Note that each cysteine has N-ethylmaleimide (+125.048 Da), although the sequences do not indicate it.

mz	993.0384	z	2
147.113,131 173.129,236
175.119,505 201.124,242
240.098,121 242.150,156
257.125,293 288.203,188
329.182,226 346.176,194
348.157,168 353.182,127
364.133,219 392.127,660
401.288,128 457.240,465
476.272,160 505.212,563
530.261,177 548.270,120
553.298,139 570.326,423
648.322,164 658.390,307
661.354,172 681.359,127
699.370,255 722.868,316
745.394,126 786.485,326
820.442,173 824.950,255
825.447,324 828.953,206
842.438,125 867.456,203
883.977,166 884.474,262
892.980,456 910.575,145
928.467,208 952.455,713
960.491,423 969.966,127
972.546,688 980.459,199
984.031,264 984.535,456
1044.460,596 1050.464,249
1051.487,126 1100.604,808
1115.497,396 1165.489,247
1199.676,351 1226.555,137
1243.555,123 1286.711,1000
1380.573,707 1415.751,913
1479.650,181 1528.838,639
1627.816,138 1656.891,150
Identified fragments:
175.119  y1
288.203  y2
401.288  y3
658.390  y5
786.485  y6
972.546  y8
1100.604  y9
1199.676  y10
1286.711  y11
1415.751  y12
1528.838  y13
1656.891  y14
828.953  y14++
892.980  y15++
201.124  b2
329.182  b3
457.240  b4
570.326  b5
699.370  b6
820.442  y14-NH3++
883.977  y15-H2O++
884.474  y15-NH3++
553.298  b5-NH3
681.359  b6-H2O
867.456  b8-H2O
173.129  a2
984.031  parent-H2O++
242.150  int(LQ)
257.125  int(QQ)
984.535  parent-H2O++ iso1
Call: SLQQLESVQGEKQELLR
Confidence in the match: 99%
PTMs: none
Formula: C84H145N25O30
Bond coverage: 13 of 16
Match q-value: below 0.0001
Measured neutral mass: 1984.062 Da
Residues the ladder does not order: S1-L2, G10-E11, Q13-E14

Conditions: The sample was obtained from Drosophila melanogaster. The digest was prepared with trypsin. MS/MS on Q Exactive Plus, fragmentation by HCD.